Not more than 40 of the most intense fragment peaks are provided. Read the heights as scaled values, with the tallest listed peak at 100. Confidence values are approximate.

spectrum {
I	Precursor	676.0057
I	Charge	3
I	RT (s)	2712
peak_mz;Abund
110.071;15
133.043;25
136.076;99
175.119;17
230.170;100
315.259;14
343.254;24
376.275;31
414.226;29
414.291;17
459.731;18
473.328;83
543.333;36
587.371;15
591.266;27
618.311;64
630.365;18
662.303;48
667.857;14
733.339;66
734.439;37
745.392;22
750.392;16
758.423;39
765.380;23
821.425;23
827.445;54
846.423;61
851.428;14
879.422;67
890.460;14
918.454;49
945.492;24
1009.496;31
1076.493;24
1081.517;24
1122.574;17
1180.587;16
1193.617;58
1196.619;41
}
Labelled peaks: y1 (175.119), y5 (591.266), y6 (662.303), y7 (733.339), y8 (846.423), y9 (945.492), b2 (414.291), b3 (543.333), b4 (630.365), b5 (758.423), b6 (918.454), b7 (1081.517), b8 (1180.587), a6 (890.460), immonium C(cam) (133.043), immonium Y (136.076), whole tag (230.170)
Peptide call: (+229.16)-AIESQC(+57.02)YVIAAAQC(+57.02)GR
ID confidence: 98%
Elemental formula: C82[13C]4H141N24[15N]O27S2
Monoisotopic mass: 2024.9975 Da
Share of listed intensity explained: 48%
Species: Mus musculus
Order not fixed by the main ion series: A1-I2, A12-G15
Looks chimeric with: (+229.16)-LC(+57.02)DFNPK(+229.16) (2+), giving y1 (376.275), y2 (473.328), y3 (587.371), b3 (618.311), y4 (734.439), b4 (765.380), b5 (879.422), y6 (1009.496)

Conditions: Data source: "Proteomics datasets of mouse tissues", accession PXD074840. Sample organism: Mus musculus. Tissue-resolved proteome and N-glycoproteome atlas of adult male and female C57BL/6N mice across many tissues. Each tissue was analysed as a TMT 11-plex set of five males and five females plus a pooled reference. Proteolytic enzyme: trypsin. Measured on Orbitrap Exploris 240 (HCD).